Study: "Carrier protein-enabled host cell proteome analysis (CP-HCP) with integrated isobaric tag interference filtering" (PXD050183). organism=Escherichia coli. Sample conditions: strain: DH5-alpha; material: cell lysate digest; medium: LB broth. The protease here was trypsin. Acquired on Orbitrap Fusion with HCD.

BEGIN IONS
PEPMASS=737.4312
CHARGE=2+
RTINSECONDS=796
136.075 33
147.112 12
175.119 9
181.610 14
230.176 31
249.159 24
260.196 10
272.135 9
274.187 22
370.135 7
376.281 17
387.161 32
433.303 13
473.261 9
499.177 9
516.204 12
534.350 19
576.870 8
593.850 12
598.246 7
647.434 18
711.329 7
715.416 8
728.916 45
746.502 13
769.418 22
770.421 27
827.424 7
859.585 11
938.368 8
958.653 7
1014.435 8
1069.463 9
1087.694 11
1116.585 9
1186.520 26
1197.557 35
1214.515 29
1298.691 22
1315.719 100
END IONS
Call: RDDEVIVLTGK(tmt) (prob. 99%)
Mass error: +5.2 ppm
Intensity explained: 33%
Cleavages seen: 9 of 10
Neutral mass: 1472.848 Da
Labelled peaks:
  376.281 y1 +K(tmt)
  433.303 y2 +G
  534.350 y3 +T
  647.434 y4 +L
  746.502 y5 +V
  859.585 y6 +I
  958.653 y7 +V
  1087.694 y8 +E
  272.135 b2 +RD
  387.161 b3 +D
  516.204 b4 +E
  827.424 b7 +VIV
  370.135 b3-NH3
  499.177 b4-NH3
  598.246 b5-NH3
  711.329 b6-NH3
  728.916 p-NH3++